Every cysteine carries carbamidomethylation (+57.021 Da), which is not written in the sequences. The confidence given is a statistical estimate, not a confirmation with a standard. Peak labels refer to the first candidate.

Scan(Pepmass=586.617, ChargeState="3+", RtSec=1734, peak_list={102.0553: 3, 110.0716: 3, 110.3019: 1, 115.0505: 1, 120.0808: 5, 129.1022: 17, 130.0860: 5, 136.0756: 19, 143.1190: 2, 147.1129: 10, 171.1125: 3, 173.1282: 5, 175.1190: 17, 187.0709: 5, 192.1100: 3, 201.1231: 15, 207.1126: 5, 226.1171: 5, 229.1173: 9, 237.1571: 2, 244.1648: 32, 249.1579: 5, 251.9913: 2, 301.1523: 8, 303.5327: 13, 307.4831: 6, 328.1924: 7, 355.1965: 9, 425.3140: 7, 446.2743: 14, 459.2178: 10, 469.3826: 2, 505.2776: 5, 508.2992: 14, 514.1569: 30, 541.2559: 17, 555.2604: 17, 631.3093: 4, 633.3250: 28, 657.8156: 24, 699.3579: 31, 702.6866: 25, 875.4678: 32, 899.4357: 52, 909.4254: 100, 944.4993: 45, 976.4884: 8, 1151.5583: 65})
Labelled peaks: 175.1190: y1, 633.3250: y5, 909.4254: y7, 1151.5583: y10, 657.8156: y11++, 115.0505: b2, 102.0553: imm(E), 120.0808: imm(F), 136.0756: imm(Y)
Putative IDs:
  GGESIYGGKFEDEITR 0.90
PTMs: none; Calculated mass: 1756.8268 Da; Matched intensity: 35%; Cleavages seen: 6 of 15; Organism: Chlamydomonas reinhardtii; Neutral mass: 1756.829 Da; Stretches of unproven order: E3-I5, G7-K9, F10-E11, D12-T15

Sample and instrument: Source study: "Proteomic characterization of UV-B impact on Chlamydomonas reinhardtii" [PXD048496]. The sample comes from Chlamydomonas reinhardtii. Recorded for this sample: material: cells, membrane-enriched pellet; treatment: control (UV-B blocked); time: 16 h; medium: High Salt Medium. Proteolytic enzyme: trypsin. The data come from Q Exactive HF.